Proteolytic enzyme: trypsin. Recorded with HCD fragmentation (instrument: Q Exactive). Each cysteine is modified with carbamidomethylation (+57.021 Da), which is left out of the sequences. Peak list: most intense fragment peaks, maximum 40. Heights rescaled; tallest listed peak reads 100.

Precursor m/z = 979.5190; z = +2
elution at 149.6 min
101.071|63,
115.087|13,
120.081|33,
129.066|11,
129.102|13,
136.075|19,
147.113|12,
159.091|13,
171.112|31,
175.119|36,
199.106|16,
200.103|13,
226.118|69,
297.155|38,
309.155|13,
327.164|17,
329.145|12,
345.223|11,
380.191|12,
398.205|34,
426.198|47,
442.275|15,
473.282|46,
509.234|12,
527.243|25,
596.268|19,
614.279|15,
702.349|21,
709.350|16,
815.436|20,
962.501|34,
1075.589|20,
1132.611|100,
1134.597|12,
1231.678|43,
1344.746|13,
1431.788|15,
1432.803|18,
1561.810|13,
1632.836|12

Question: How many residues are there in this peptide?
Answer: It contains 18 residues.

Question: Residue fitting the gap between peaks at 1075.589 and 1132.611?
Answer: Subtraction gives 57.022, which matches the residue mass of glycine (G) (57.021).

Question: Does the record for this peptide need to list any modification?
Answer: None to report.

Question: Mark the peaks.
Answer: {"101.071": "Q immonium", "120.081": "F immonium", "171.112": "a2+", "175.119": "y1+", "199.106": "b2+", "200.103": "int(QA)", "226.118": "int(PQ)", "297.155": "int(PQA)", "309.155": "b3-H2O+", "327.164": "b3+", "329.145": "int(QAE)", "345.223": "y3+", "380.191": "b4-H2O+", "398.205": "b4+", "426.198": "int(PQAE)", "473.282": "y4+", "509.234": "b5-H2O+", "527.243": "b5+", "596.268": "b6-H2O+", "614.279": "b6+", "702.349": "y6+", "709.350": "b7-H2O+", "815.436": "y7+", "962.501": "y8+", "1075.589": "y9+", "1132.611": "y10+", "1231.678": "y11+", "1344.746": "y12+", "1431.788": "y13+", "1432.803": "y13+ M+1"}

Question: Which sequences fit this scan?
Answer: TPQAESLVGLFLNDQAVR
ID confidence: 99%

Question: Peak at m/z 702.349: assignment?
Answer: The peak at m/z 702.349 belongs to y6+, i.e. the last 6 residues (NDQAVR), charge 1+.

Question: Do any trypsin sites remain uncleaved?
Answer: No site was missed.

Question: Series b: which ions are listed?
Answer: b2, b3, b4, b5 and b6.